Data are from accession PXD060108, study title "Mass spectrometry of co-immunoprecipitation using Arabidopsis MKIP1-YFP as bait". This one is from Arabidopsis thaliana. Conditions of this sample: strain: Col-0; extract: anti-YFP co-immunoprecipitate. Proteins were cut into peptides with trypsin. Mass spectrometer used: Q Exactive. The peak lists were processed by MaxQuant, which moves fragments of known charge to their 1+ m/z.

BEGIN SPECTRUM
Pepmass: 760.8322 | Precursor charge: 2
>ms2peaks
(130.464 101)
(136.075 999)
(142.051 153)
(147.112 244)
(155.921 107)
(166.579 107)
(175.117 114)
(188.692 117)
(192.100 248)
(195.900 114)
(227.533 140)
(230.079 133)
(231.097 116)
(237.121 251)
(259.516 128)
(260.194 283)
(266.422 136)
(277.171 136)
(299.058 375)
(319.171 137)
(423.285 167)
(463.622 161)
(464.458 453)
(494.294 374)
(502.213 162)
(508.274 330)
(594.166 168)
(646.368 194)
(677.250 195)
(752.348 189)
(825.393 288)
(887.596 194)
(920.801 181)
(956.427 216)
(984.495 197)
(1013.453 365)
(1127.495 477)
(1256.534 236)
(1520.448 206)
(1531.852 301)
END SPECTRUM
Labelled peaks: 147.112 y1, 494.294 y4, 825.393 y7, 956.427 y8, 1013.453 y9, 1127.495 y10, 1256.534 y11, 237.121 a2, 136.075 imm. Y
Interpretation: YTENGMSEDLAYK
Posterior probability: 99%
Mods: none; Explained intensity: 38%; Backbone bonds with an ion: 7 of 12; From protein: Ketol-acid reductoisomerase, chloroplastic (At3g58610, Q05758); Residues: 332-344